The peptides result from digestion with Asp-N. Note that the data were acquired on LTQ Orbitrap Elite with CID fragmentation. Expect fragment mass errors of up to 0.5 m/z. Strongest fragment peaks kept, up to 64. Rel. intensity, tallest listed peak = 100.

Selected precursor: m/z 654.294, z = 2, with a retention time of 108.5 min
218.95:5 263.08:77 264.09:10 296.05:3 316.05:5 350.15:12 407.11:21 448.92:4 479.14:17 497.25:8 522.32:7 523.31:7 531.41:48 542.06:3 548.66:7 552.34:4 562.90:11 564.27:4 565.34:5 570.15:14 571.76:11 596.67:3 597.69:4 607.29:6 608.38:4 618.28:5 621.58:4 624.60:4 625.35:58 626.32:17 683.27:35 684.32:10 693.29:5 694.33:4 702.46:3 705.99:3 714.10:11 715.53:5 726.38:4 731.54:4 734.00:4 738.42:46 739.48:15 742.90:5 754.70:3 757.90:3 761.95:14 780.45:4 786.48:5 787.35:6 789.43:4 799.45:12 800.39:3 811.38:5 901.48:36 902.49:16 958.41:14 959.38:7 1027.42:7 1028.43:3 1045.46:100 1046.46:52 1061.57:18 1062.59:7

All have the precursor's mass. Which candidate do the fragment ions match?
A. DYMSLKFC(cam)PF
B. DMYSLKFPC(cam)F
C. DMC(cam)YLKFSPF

C
Matched b and y ion counts: 10 for A, 9 for B and 17 for C.

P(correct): 99%
Explained peaks: y2 at 263.08, y3 at 350.15, b3 at 407.11, y4-H2O at 479.14, y4 at 497.25, y8^2 at 531.41, b9-H2O^2 at 562.90, b4 at 570.15, b9^2 at 571.76, y5-H2O at 607.29, y5 at 625.35, y5 iso1 at 626.32, b5 at 683.27, b5 iso1 at 684.32, y6 at 738.42, y6 iso1 at 739.48, b6 at 811.38, y7 at 901.48, y7 iso1 at 902.49, b7 at 958.41, b7 iso1 at 959.38, b8-H2O at 1027.42, b8 at 1045.46, b8 iso1 at 1046.46, y8 at 1061.57, y8 iso1 at 1062.59